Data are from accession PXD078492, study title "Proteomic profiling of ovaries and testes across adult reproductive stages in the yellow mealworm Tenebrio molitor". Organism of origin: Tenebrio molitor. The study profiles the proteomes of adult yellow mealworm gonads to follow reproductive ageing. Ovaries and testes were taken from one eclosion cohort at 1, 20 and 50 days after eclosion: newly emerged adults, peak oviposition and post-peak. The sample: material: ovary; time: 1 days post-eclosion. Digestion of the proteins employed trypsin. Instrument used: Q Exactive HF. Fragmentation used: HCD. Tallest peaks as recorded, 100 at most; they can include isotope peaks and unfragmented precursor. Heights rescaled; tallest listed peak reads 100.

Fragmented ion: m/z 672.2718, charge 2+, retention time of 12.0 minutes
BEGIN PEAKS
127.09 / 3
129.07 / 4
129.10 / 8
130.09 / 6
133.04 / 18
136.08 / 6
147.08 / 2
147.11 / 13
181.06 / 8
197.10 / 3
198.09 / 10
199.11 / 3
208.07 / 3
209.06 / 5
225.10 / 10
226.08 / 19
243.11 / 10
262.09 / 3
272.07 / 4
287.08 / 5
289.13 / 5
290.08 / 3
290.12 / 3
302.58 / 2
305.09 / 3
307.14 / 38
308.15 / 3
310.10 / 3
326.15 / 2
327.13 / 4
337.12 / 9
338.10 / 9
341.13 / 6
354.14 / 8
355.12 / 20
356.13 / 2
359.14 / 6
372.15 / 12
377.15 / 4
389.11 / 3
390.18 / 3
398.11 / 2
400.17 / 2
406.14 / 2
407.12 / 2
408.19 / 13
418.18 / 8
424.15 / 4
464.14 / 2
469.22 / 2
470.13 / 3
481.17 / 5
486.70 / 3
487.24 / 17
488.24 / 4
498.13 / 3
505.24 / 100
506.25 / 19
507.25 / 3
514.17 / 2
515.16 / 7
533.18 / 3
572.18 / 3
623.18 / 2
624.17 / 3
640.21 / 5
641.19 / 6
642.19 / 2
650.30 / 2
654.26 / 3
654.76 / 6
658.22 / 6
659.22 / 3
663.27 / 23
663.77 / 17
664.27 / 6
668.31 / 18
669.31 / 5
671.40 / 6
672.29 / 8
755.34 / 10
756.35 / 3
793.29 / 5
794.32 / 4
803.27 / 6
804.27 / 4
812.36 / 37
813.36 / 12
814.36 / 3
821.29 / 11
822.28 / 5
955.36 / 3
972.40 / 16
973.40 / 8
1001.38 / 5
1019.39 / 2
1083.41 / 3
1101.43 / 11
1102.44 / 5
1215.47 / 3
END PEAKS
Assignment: QNEC(+57.02)GSYPTC(+57.02)K
ID confidence: high, 99%
Mods: carbamidomethylation on C4 and carbamidomethylation on C10; Molecular formula: C53H82N16O21S2; Monoisotopic mass: 1342.5282 Da; Intensity explained: 76%; Cleavages seen: 10 of 10; Protein match: Uncharacterized protein (GEV33_007796, A0A8J6HHZ0); Residues: 35-45; Order not fixed by the main ion series: none
Assignments:
y1-18	129.10
y1-17	130.09
imm C(cam)	133.04
imm Y	136.08
y1	147.11
PT internal	199.11
b2-18	225.10
b2-17	226.08
b2	243.11
TC(+57.02) internal	262.09
EC(+57.02)-18 internal	272.07
C(+57.02)GS-18 internal	287.08
y2-18	289.13
EC(+57.02) internal	290.08
y2-17	290.12
C(+57.02)GS internal	305.09
y2	307.14
y2 M+1	308.15
y5-17^2	326.15
PTC(+57.02)-18 internal	341.13
b3-18	354.14
b3-17	355.12
b3-17 M+1	356.13
PTC(+57.02) internal	359.14
b3	372.15
y3-18	390.18
y3	408.19
y8^2	486.70
y4-18	487.24
y4-18 M+1	488.24
y4	505.24
y4 M+1	506.25
y4 M+2	507.25
b4-18	514.17
b4-17	515.16
b5-17	572.18
y5-18	650.30
b6-18	658.22
b6-17	659.22
precursor-18^2	663.27
precursor-18^2 M+1	663.77
precursor-18^2 M+2	664.27
y5	668.31
y5 M+1	669.31
y6	755.34
y6 M+1	756.35
y7	812.36
y7 M+1	813.36
y7 M+2	814.36
b7-18	821.29
b7-18 M+1	822.28
y8	972.40
y8 M+1	973.40
b9-18	1019.39
y9	1101.43
y10	1215.47